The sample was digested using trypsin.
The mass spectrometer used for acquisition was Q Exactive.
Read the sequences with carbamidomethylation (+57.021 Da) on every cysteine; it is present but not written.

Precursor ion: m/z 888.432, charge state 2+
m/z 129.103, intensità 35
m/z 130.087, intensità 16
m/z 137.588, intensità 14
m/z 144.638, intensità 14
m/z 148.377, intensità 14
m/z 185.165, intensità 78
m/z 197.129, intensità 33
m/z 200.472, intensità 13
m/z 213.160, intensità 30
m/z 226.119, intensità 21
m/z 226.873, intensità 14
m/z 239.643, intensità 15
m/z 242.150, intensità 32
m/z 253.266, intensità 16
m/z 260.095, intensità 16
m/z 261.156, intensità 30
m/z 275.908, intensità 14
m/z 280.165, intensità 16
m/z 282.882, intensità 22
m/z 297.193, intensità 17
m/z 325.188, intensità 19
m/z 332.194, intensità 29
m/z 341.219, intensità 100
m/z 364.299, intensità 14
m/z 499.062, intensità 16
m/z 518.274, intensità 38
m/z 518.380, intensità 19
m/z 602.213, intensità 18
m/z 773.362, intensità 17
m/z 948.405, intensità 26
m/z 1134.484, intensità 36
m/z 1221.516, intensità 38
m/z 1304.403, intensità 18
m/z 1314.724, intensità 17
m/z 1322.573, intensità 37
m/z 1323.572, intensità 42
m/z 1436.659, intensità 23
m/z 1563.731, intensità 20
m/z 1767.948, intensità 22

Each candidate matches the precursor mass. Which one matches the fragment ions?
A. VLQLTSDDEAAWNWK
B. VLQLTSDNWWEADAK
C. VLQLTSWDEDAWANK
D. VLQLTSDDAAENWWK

C.

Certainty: 99%
Annotation:
261.156: y2
332.194: y3
518.274: y4
948.405: y8
1134.484: y9
1221.516: y10
1322.573: y11
1563.731: y13
213.160: b2
341.219: b3
129.103: y1-H2O
130.087: y1-NH3
773.362: y13-H2O++
185.165: a2
242.150: internal LQ
1323.572: y11 M+1